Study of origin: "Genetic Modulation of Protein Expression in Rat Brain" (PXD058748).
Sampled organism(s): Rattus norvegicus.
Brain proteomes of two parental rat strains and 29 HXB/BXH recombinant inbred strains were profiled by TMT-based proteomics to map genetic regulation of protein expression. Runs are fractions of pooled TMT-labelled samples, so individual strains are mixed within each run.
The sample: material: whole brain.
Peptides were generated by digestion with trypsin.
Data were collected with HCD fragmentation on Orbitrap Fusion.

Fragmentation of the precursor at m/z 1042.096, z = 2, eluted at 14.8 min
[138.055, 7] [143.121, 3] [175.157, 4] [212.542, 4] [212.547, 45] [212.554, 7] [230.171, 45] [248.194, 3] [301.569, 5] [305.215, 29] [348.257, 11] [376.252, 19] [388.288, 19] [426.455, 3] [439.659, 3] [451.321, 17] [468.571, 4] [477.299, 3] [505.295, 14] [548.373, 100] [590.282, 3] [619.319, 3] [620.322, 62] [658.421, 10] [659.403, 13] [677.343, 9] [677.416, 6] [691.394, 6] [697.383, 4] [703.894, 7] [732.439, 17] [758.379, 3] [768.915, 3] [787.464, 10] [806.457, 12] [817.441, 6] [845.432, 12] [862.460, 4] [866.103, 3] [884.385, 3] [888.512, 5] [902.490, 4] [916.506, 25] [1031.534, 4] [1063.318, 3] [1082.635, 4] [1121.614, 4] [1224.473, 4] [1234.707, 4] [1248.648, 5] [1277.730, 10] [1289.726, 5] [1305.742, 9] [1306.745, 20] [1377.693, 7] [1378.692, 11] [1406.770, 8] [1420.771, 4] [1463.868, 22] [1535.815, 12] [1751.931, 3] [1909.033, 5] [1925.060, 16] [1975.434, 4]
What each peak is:
305.22: intact tag
348.26: a1
376.25: b1
451.32: y1
477.30: a2
505.30: b2
548.37: y2
620.32: b3
658.42: internal-GPAK[TMTpro]
659.40: y3-H2O
677.34: b4
677.42: y3
691.39: internal-K[TMTpro]EE
703.89: b8(2+)
732.44: y8(2+)
806.46: y4
817.44: a6
845.43: b6
1277.73: b7
1406.77: b8
1463.87: y8
1535.82: b9
Ranking:
#1 [TMTpro]-AEDGPAK[TMTpro]EEPK[TMTpro] (confidence 0.99)
Chemical formula: C73[13C]21H154N16[15N]6O29
Calculated monoisotopic mass: 2082.1779 Da
Share of listed intensity explained: 55%
Cleavages seen: 9 of 10
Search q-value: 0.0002
Protein match: Neuromodulin (Gap43, P07936)
Species: Rattus norvegicus